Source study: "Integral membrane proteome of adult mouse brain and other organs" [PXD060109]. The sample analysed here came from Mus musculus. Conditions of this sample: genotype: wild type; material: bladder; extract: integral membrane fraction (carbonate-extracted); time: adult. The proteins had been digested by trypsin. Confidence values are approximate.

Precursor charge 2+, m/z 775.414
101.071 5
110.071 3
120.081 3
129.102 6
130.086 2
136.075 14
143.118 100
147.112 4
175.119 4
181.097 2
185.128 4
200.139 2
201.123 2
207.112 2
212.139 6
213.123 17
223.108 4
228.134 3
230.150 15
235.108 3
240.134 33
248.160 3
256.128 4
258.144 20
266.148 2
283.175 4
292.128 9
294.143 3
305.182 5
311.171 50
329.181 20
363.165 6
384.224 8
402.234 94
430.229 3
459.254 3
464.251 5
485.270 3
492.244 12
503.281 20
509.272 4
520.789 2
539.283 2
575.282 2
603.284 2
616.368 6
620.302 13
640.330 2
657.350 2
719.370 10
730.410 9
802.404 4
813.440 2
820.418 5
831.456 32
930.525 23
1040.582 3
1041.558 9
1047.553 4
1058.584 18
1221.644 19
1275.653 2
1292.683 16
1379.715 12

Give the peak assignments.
[(101.071, "imm. Q"), (129.102, "y1-H2O"), (130.086, "y1-NH3"), (136.075, "imm. Y"), (143.118, "a1"), (147.112, "y1"), (200.139, "int QV-CO"), (201.123, "int VT"), (207.112, "int AY-CO"), (228.134, "int QV"), (230.150, "a2"), (235.108, "int AY"), (240.134, "b2-H2O"), (248.160, "y2"), (256.128, "int TPG"), (258.144, "b2"), (292.128, "int YQ"), (305.182, "y3"), (311.171, "b3-H2O"), (329.181, "b3"), (363.165, "int AYQ"), (384.224, "y4-H2O"), (402.234, "y4"), (430.229, "int TNLT"), (464.251, "a4"), (485.270, "y5-H2O"), (492.244, "b4"), (503.281, "y5"), (520.789, "y10-H2O++"), (616.368, "y6"), (620.302, "b5"), (719.370, "b6"), (730.410, "y7"), (802.404, "b7-H2O"), (813.440, "y8-H2O"), (820.418, "b7"), (831.456, "y8"), (930.525, "y9"), (1041.558, "y10-NH3"), (1047.553, "b9"), (1058.584, "y10"), (1221.644, "y11"), (1275.653, "y12-NH3"), (1292.683, "y12"), (1379.715, "y13")]

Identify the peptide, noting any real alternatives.
#1 (cam)-LSAYQVTNLTPGTK [85%]

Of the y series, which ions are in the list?
y1, y2, y3, y4, y5, y6, y7, y8, y9, y10, y11, y12 and y13.

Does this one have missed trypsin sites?
Missed sites: 0.

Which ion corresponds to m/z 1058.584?
m/z 1058.584 is identified as y10, representing the last 10 residues (QVTNLTPGTK), charge 1+.